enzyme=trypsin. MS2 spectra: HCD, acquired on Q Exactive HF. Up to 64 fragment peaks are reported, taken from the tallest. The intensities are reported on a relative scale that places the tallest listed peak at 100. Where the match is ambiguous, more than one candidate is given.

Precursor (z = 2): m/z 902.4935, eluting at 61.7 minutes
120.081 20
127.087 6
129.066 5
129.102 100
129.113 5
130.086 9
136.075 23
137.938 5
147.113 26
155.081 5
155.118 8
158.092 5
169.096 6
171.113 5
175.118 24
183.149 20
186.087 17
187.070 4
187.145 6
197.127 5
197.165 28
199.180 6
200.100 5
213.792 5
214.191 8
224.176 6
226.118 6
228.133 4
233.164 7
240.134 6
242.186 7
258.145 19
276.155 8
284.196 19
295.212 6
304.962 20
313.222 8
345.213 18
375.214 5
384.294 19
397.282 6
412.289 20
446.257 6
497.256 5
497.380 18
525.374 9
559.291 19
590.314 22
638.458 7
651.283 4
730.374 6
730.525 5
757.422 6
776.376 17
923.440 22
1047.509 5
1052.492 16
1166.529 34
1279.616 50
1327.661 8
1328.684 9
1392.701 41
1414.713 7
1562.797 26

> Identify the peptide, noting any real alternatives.
KIAVILNEFGEGSAVEK
Chance of being right: 0.99

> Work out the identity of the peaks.
immonium F at 120.081, y1-H2O+ at 129.102, y1-NH3+ at 130.086, y1+ at 147.113, internal AV at 171.113, internal GE at 187.070, a2+ at 214.191, b2-H2O+ at 224.176, internal LN at 228.133, b2+ at 242.186, y2-H2O+ at 258.145, y2+ at 276.155, internal IAV at 284.196, b3-H2O+ at 295.212, b3+ at 313.222, a4+ at 384.294, internal IAVI at 397.282, b4+ at 412.289, y4+ at 446.257, a5+ at 497.380, b5+ at 525.374, y6+ at 590.314, b6+ at 638.458, y8+ at 776.376, y9+ at 923.440, y10+ at 1052.492, y11+ at 1166.529, y12+ at 1279.616, y13+ at 1392.701, y15+ at 1562.797

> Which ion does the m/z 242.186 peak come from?
Peak m/z 242.186 -> b2+: the first 2 residues (KI), charge 1+.

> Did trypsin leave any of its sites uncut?
Missed sites: 1, after K1.